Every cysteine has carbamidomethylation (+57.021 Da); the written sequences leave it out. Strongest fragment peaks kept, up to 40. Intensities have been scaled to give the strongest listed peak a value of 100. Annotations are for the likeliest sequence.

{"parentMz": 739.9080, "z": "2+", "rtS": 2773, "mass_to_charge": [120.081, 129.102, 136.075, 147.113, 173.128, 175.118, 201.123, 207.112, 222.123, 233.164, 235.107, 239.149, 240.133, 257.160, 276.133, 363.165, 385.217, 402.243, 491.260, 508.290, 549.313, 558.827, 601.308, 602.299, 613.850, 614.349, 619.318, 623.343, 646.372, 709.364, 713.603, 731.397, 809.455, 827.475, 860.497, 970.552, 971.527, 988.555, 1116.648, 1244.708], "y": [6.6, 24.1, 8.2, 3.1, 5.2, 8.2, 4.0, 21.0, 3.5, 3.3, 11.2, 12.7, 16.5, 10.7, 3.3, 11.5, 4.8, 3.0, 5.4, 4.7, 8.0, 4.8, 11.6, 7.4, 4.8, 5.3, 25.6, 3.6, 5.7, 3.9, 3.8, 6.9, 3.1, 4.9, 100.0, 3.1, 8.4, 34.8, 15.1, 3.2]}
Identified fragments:
imm F	120.081
y1	175.118
a2	207.112
b2	235.107
int(QK)	257.160
int(FQ)	276.133
b3	363.165
y3-NH3	385.217
y3	402.243
b4	491.260
y4	549.313
y9 2+	558.827
b5-H2O	601.308
y10-H2O 2+	613.850
y10-NH3 2+	614.349
b5	619.318
precursor-NH3 2+	731.397
y7	860.497
y8-H2O	970.552
y8-NH3	971.527
y8	988.555
y9	1116.648
y10	1244.708
Best candidate: SFQKQPTIFLNR
Posterior probability: 0.99
Monoisotopic mass: 1477.8041 Da
From protein: Small ribosomal subunit protein uS17 (100113518, A0A7M7HBH6)
Position in protein: 8-19
Taxon: Nasonia vitripennis
Observed mass: 1477.801 Da
Stretches of unproven order: S1-F2, P6-I8, L10-N11

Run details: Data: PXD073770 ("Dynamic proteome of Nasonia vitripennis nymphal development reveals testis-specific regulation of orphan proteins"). The sample under study is from Nasonia vitripennis. Enzyme used for proteolysis: trypsin. MS/MS acquired on Q Exactive HF.